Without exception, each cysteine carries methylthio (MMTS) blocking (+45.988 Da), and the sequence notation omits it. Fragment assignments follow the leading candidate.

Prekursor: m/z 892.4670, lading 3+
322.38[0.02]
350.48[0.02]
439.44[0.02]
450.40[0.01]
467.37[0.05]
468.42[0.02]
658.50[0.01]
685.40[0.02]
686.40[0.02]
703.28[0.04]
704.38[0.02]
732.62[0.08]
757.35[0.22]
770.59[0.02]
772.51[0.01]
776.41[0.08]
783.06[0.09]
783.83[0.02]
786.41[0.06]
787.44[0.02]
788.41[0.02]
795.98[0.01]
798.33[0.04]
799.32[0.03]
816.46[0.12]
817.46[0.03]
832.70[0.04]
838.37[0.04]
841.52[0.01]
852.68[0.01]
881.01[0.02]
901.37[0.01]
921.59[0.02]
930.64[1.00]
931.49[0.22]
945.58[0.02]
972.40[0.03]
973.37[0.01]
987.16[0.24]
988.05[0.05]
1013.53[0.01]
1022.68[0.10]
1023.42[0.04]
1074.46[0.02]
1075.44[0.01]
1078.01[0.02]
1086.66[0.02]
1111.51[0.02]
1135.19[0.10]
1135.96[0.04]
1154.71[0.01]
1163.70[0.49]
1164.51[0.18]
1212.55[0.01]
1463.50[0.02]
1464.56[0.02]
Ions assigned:
y7: 685.40
y8: 786.41
y10: 972.40
y15^2+: 732.62
y16^2+: 783.06
y19^2+: 930.64
y21^2+: 1022.68
y22^2+: 1086.66
y23^2+: 1135.19
y23^3+: 757.35
y24^2+: 1163.70
y24^3+: 776.41
y25^3+: 838.37
b6: 703.28
b7: 816.46
y19-H2O^2+: 921.59
b7-H2O: 798.33
y20^2+ or b19-H2O^2+: 987.16
b6 M+1: 704.38
y8 M+1: 787.44
b7 M+1: 817.46
y10 M+1: 973.37
Proposed peptide: YWGPQALPVVTPSGHLADTPEVAAAK
Conf.: very strong
Modified residues: none | Formula: C123H187N31O36 | Cleavages seen: 12 of 25 | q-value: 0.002 | Protein's organism: Bemisia tabaci | Order not fixed by the main ion series: P8-V10, P12-L16, A17-D18, P20-K26

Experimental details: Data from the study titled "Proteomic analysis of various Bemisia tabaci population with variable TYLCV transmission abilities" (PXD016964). Sample species: Bemisia tabaci. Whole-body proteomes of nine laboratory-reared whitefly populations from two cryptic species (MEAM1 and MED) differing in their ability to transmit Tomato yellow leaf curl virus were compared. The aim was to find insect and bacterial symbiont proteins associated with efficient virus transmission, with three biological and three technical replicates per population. Sample conditions: material: whole adult insects; medium: cotton seedlings. Protease: trypsin. Run on LTQ Orbitrap Velos. MS2 resolution: low (0.5 m/z tolerance).